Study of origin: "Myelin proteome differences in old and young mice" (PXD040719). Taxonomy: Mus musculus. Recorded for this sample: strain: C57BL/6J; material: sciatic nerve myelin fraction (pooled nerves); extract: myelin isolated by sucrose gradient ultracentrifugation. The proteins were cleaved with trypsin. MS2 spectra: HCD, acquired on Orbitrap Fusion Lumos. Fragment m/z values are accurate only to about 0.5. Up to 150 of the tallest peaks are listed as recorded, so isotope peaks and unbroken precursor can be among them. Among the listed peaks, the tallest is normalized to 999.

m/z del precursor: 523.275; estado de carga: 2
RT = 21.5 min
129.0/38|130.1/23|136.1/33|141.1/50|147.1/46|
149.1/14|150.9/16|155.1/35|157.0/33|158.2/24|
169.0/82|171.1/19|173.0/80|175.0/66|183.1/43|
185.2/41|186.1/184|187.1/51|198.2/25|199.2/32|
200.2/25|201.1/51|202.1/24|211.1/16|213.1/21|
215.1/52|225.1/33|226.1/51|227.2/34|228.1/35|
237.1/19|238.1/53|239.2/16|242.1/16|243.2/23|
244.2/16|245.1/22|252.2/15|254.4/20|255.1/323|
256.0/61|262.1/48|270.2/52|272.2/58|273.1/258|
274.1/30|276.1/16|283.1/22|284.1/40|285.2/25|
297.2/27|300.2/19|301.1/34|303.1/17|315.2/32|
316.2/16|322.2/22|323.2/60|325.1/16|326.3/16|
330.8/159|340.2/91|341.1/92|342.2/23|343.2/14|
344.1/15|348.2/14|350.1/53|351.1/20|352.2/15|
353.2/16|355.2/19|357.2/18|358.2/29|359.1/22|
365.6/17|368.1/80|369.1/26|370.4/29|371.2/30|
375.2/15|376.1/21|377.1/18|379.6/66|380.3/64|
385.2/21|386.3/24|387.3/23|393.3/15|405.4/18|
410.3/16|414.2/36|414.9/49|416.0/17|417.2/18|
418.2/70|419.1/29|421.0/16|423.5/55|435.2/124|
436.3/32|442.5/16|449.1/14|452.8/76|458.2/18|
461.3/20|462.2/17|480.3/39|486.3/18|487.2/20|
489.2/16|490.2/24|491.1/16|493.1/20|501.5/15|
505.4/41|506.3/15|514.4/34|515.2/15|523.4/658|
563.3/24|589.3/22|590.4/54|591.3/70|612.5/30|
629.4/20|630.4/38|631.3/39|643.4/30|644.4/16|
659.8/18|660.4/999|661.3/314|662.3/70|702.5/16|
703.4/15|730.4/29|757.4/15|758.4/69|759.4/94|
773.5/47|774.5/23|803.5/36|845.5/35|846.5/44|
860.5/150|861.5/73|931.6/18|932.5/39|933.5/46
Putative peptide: ANSIPQPYR (very strong, 99%)
Modifications: none
Elemental formula: C46H72N14O14
Matched intensity: 39%
Bond coverage: 6 of 8
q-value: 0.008
Residues whose order the peaks leave open: A1-N2, P7-Y8
Annotation:
imm Y 136.1
b2-NH3 169.0
y1 175.0
b2 186.1
a3 245.1
b3-H2O 255.1
b3 273.1
y5++ 330.8
b4-H2O 368.1
y3-NH3 418.2
y3 435.2
y3 isotope 436.3
y4 563.3
y5 660.4
y5 isotope 661.3
y6 773.5
y6 isotope 774.5
y7 860.5
y7 isotope 861.5